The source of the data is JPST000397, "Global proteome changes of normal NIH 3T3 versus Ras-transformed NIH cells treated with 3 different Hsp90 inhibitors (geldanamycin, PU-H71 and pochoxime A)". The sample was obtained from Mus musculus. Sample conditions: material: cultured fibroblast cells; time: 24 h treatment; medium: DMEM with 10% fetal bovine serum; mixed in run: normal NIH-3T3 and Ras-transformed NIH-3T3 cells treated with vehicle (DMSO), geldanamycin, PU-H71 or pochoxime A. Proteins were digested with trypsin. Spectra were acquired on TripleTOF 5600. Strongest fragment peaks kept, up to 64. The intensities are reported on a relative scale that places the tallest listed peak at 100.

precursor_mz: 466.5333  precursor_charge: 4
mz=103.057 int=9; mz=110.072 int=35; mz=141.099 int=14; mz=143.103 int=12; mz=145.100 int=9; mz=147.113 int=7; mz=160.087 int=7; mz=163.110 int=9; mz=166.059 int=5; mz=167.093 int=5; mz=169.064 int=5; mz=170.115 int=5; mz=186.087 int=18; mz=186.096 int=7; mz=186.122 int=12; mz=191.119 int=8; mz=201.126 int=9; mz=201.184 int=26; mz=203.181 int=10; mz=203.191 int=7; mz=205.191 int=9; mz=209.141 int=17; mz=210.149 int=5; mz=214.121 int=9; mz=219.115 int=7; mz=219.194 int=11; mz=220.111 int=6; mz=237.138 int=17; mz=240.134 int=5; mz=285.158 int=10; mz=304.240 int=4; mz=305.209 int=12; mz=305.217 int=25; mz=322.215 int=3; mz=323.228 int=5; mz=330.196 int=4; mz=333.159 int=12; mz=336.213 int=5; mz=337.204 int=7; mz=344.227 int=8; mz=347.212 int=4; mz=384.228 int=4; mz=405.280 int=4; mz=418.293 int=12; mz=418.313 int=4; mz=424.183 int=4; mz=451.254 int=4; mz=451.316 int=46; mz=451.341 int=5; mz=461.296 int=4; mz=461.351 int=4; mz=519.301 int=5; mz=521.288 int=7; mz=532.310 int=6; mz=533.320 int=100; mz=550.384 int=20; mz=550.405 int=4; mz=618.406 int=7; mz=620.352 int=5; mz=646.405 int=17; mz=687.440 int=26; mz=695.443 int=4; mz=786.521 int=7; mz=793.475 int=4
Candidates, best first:
- [iTRAQ8plex]-LDLFANVVHVK[iTRAQ8plex] | 99%
Calculated mass: 1862.1239 Da | Matched intensity: 42% | Bonds covered: 8 of 10 | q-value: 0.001 | Protein: Isocitrate dehydrogenase [NAD] subunit, mitochondrial (Idh3b, Q91VA7) | Protein's organism: Mus musculus | Precursor neutral mass: 1862.104 Da
Labelled peaks:
m/z 110.072: Imm-H
m/z 305.209: whole tag
m/z 344.227: y3++
m/z 418.293: b1
m/z 451.316: y1
m/z 533.320: b2
m/z 550.384: y2
m/z 618.406: a3
m/z 646.405: b3
m/z 687.440: y3
m/z 786.521: y4
m/z 793.475: b4